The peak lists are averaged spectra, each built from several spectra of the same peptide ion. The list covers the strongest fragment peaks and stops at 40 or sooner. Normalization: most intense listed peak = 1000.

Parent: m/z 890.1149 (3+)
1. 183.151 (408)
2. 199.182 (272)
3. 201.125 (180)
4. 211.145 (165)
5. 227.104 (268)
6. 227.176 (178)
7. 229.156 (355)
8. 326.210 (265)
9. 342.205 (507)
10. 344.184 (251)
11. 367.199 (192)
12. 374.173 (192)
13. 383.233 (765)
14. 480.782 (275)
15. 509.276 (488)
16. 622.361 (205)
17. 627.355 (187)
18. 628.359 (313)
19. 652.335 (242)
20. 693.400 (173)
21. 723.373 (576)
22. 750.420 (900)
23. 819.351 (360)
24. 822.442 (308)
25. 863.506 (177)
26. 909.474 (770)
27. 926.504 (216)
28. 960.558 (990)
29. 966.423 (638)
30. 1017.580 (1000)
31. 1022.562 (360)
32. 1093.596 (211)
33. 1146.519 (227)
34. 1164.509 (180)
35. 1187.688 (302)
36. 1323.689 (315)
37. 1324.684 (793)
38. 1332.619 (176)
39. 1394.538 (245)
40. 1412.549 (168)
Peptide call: MPEFWQFPTVSMGLGPIGAIYQAK 0.90
Modifications: none | Molecular formula: C126H186N28O32S2 | Monoisotopic mass: 2667.3229 Da | Bonds covered: 10 of 23 | Species: Escherichia coli
Assigned peaks: [(183.15, "internal-PI-CO"), (201.13, "y2-NH3"), (211.15, "internal-PI"), (227.10, "internal-PE"), (367.20, "y7-NH3 2+"), (374.17, "internal-PEF"), (480.78, "y9 2+"), (509.28, "y4"), (622.36, "y5"), (693.40, "y6"), (750.42, "y7"), (819.35, "b6"), (863.51, "y8"), (960.56, "y9"), (966.42, "b7"), (1017.58, "y10"), (1146.52, "b9-H2O"), (1187.69, "y12"), (1332.62, "b11-H2O")]

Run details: Sample from Escherichia coli. For these spectra the fragmentation method was HCD.